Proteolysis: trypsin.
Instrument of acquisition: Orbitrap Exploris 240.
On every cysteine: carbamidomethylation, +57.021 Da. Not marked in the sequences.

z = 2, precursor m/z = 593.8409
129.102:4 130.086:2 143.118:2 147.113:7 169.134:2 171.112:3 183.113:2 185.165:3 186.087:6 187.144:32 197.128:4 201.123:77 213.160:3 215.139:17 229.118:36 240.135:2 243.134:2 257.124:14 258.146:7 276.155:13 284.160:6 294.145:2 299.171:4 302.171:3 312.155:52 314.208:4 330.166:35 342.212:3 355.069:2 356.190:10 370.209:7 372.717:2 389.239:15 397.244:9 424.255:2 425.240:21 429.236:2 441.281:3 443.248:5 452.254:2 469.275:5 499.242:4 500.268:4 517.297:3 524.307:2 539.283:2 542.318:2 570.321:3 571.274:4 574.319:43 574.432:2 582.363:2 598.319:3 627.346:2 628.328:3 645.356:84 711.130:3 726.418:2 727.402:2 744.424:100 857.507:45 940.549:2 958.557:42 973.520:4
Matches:
- DLTLVAGQIEK (0.99)
Mods: none; Bonds covered: 9 of 10; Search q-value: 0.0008; Order not fixed by the main ion series: D1-L2
Peak annotations: {"y1-H2O": 129.10, "y1-NH3": 130.09, "VA-CO internal": 143.12, "y1": 147.11, "VA internal": 171.11, "LV-CO internal": 185.17, "GQ internal": 186.09, "LT-CO internal": 187.14, "LT-H2O internal": 197.13, "a2": 201.12, "LV internal": 213.16, "LT internal": 215.14, "b2": 229.12, "IE internal": 243.13, "AGQ internal": 257.12, "y2-H2O": 258.15, "y2": 276.16, "GQI internal": 299.17, "a3": 302.17, "b3-H2O": 312.16, "TLV internal": 314.21, "b3": 330.17, "VAGQ internal": 356.19, "AGQI internal": 370.21, "y7 2+": 372.72, "y3": 389.24, "b4-H2O": 425.24, "b4": 443.25, "y4-NH3": 500.27, "y4": 517.30, "b5-H2O": 524.31, "b5": 542.32, "y5": 574.32, "y6-H2O": 627.35, "y6-NH3": 628.33, "y6": 645.36, "y7-H2O": 726.42, "y7-NH3": 727.40, "y7": 744.42, "y8": 857.51, "y9-H2O": 940.55, "y9": 958.56}